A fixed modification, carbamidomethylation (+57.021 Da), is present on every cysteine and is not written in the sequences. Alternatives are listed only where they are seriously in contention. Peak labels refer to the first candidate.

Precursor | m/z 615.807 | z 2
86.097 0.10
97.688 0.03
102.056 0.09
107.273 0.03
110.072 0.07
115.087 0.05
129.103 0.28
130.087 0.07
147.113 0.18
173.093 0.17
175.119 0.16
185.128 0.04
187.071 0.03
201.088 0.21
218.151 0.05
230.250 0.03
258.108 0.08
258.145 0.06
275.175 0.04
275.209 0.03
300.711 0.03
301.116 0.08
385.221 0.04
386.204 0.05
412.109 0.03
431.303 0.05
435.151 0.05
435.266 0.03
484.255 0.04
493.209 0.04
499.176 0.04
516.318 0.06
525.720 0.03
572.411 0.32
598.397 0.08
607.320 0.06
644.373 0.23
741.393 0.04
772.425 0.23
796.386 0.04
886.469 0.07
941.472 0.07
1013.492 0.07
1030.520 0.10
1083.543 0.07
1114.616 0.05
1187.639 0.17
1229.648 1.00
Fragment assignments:
86.097: immonium L/I
102.056: immonium E
129.103: y1-H2O
130.087: y1-NH3
147.113: y1
173.093: a2
201.088: b2
258.108: b3
258.145: y2-NH3
275.175: y2
385.221: y3-H2O
386.204: y3-NH3
499.176: b6-NH3
516.318: y4
644.373: y6
772.425: y8
886.469: y9
1013.492: y11-NH3
1030.520: y11
Best match: AEGSNGAGALQQK
Confidence: 0.99
PTMs: none
Elemental formula: C49H83N17O20
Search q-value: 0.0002
Protein match: ATP-dependent Clp protease proteolytic subunit (clpP, A0A6S5JHV2)
Residues: 13-25
Protein's organism: Enterobacter cloacae
Measured neutral mass: 1229.599 Da
Residues whose order the peaks leave open: A1-E2, G6-A7, G8-A9, L10-Q11

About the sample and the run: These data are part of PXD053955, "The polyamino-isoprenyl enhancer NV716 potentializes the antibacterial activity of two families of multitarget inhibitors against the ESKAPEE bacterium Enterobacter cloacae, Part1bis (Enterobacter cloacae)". The material is from Enterobacter cloacae. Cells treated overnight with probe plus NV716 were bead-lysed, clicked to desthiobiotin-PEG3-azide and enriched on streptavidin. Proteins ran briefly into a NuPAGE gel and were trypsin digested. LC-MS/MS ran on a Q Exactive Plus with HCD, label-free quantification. Experimental condition: strain: ATCC 23355; material: cell lysate; extract: streptavidin enrichment of click-labelled proteins. The digestion used trypsin. Data acquired on Q Exactive Plus. The peak lists were processed by MaxQuant, which moves fragments of known charge to their 1+ m/z.